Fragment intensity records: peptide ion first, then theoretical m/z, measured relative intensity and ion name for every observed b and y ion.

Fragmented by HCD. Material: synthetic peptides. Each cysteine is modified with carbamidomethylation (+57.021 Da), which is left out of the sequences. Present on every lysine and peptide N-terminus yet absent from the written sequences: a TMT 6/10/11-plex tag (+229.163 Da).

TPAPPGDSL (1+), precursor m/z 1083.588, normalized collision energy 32
331.218; 220 [b1] / 488.235; 120 [y5] / 499.308; 400 [b3] / 585.288; 1000 [y6] / 596.361; 30 [b4]
656.325; 20 [y7] / 750.435; 10 [b6] / 753.378; 90 [y8] / 865.462; 120 [b7] / 952.494; 20 [b8]

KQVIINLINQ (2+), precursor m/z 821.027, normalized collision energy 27
147.076; 100 [y1] / 261.119; 270 [y2] / 374.203; 50 [y3] / 487.287; 20 [y4] / 520.865; 70 [b5(2+)]
577.887; 280 [b6(2+)] / 587.428; 10 [b1] / 601.330; 30 [y5] / 634.429; 860 [b7(2+)] / 690.971; 1000 [b8(2+)]
714.414; 20 [y6] / 747.992; 850 [b9(2+)] / 814.555; 30 [b3] / 927.639; 60 [b4] / 1040.723; 80 [b5]
1154.766; 40 [b6] / 1267.850; 80 [b7] / 1380.934; 140 [b8]

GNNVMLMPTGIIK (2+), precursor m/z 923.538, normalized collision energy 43
287.192; 160 [b1] / 376.276; 710 [y1] / 401.235; 250 [b2] / 489.360; 400 [y2] / 515.278; 900 [b3]
602.444; 60 [y3] / 614.346; 860 [b4] / 659.465; 150 [y4] / 745.386; 1000 [b5] / 760.513; 60 [y5]
857.566; 370 [y6] / 858.471; 530 [b6] / 988.606; 80 [y7] / 989.511; 180 [b7] / 1101.690; 20 [y8]
1232.731; 20 [y9] / 1244.633; 30 [b10] / 1357.717; 10 [b11]

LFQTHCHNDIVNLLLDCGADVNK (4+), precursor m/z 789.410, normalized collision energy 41
343.254; 60 [b1] / 376.276; 290 [y1] / 461.554; 240 [b9(3+)] / 490.319; 560 [y2] / 499.249; 60 [b10(3+)]
508.763; 50 [b6(2+)] / 570.286; 70 [b12(3+)] / 577.292; 80 [b7(2+)] / 589.387; 210 [y3] / 607.980; 40 [b13(3+)]
618.381; 40 [b3] / 634.314; 130 [b8(2+)] / 691.827; 1000 [b9(2+)] / 704.414; 230 [y4] / 719.429; 70 [b4]
748.369; 350 [b10(2+)] / 775.451; 50 [y5] / 797.904; 230 [b11(2+)] / 832.473; 120 [y6] / 846.419; 70 [y20(3+)]
854.925; 490 [b12(2+)] / 856.488; 90 [b5] / 911.467; 120 [b13(2+)] / 992.503; 30 [y7] / 1016.518; 50 [b6]
1107.530; 40 [y8] / 1220.614; 20 [y9]

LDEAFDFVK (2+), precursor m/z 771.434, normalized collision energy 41
343.254; 270 [b1] / 376.276; 690 [y1] / 458.281; 850 [b2] / 475.344; 250 [y2] / 587.324; 530 [b3]
622.413; 560 [y3] / 658.361; 390 [b4] / 737.440; 160 [y4] / 805.429; 150 [b5] / 884.508; 110 [y5]
920.456; 1000 [b6] / 955.545; 90 [y6] / 1067.525; 230 [b7] / 1084.588; 100 [y7] / 1166.593; 90 [b8]
1199.615; 80 [y8]

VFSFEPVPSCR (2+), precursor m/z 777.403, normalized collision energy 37
175.119; 400 [y1] / 329.239; 840 [b1] / 335.150; 60 [y2] / 476.307; 300 [b2] / 519.234; 390 [y4]
563.339; 340 [b3] / 710.407; 290 [b4] / 715.356; 1000 [y6] / 839.450; 780 [b5] / 844.398; 110 [y7]
936.503; 210 [b6] / 991.467; 140 [y8] / 1035.571; 250 [b7] / 1078.499; 290 [y9] / 1225.567; 500 [y10]
1379.687; 120 [b10]

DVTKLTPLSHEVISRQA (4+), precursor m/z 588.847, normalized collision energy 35
218.114; 28 [y2] / 345.197; 69 [b1] / 374.215; 28 [y3] / 444.266; 28 [b2] / 451.789; 236 [b4(2+)]
461.247; 208 [y4] / 470.254; 236 [y8(2+)] / 508.331; 375 [b5(2+)] / 513.770; 69 [y9(2+)] / 517.648; 139 [b10(3+)]
558.855; 1000 [b6(2+)] / 560.663; 486 [b11(3+)] / 574.331; 556 [y5] / 593.685; 139 [b12(3+)] / 607.381; 42 [b7(2+)]
618.838; 42 [y11(2+)] / 631.380; 28 [b13(3+)] / 660.391; 28 [b14(3+)] / 663.924; 625 [b8(2+)] / 673.399; 750 [y6]
707.440; 875 [b9(2+)] / 712.424; 42 [b15(3+)] / 775.969; 28 [b10(2+)] / 802.442; 583 [y7] / 939.501; 69 [y8]
1026.533; 83 [y9] / 1116.703; 14 [b6] / 1236.670; 28 [y11]

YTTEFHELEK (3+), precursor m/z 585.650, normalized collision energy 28
376.276; 210 [y1] / 393.234; 10 [b1] / 442.756; 310 [y5(2+)] / 494.281; 10 [b2] / 504.753; 600 [b6(2+)]
505.318; 400 [y2] / 516.290; 240 [y6(2+)] / 569.274; 1000 [b7(2+)] / 580.811; 10 [y7(2+)] / 595.329; 30 [b3]
618.402; 690 [y3] / 625.816; 250 [b8(2+)] / 681.859; 10 [y9(2+)] / 690.338; 110 [b9(2+)] / 724.371; 370 [b4]
747.445; 500 [y4] / 871.440; 470 [b5] / 884.504; 40 [y5] / 1008.499; 20 [b6]

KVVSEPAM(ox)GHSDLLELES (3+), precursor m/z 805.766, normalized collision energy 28
235.092; 300 [y2] / 343.752; 100 [b2(2+)] / 348.177; 200 [y3] / 393.286; 500 [b3(2+)] / 436.802; 100 [b4(2+)]
501.323; 800 [b5(2+)] / 585.368; 300 [b7(2+)] / 658.886; 300 [b8(2+)] / 687.397; 100 [b9(2+)] / 755.926; 500 [b10(2+)]
799.442; 400 [b11(2+)] / 856.956; 600 [b12(2+)] / 913.498; 600 [b13(2+)] / 970.040; 500 [b14(2+)] / 1001.640; 100 [b5]
1034.561; 1000 [b15(2+)] / 1091.103; 300 [b16(2+)]